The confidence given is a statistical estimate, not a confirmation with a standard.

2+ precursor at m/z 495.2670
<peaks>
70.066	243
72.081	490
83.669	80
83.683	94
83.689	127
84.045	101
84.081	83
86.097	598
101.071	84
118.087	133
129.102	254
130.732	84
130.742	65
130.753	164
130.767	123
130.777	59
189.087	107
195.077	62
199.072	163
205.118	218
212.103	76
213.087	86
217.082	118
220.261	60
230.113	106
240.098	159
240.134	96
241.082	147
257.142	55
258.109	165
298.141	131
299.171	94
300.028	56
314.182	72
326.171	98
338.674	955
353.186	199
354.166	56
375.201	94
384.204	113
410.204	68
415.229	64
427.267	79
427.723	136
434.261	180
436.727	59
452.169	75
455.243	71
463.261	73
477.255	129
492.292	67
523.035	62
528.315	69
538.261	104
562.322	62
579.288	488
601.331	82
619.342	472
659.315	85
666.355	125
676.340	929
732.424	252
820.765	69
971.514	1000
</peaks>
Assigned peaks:
86.097	immonium L/I
72.081	immonium V
619.342	y6
732.424	y7
205.118	y2
353.186	b3-H2O
434.261	y4
258.109	b2
240.098	b2-H2O
241.082	b2-NH3
427.723	b8-H2O 2+
118.087	y1
666.355	b6-H2O
384.204	b7-H2O 2+
230.113	a2
538.261	b5-H2O
84.045	immonium E-H2O
299.171	int. IGQ
101.071	a1
84.081	immonium K-NH3
601.331	y6-H2O
427.267	int. IGQK
314.182	int. GQK
410.204	b4-H2O
415.229	int. GQKT
562.322	y5
436.727	b8 2+
354.166	b3-NH3
Sequence: QEIGQKTSV
Conf.: very high
Alternative assignments: none
PTMs: none
Chemical formula: C41H72N12O16
Mass error: +0.5 ppm
Backbone bonds with an ion: 6 of 8
Source protein: Proto-oncogene tyrosine-protein kinase ROS (ROS1, P08922)
Residues: 907-915

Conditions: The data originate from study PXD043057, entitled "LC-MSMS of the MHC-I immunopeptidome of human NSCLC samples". The origin of the sample is Homo sapiens. Sample conditions: material: lung tumor tissue; clinical group: non-small cell lung carcinoma; extract: MHC class I immunoprecipitation (W6/32), eluted peptides. Enzyme: none (no digestion step). Measured on orbitrap.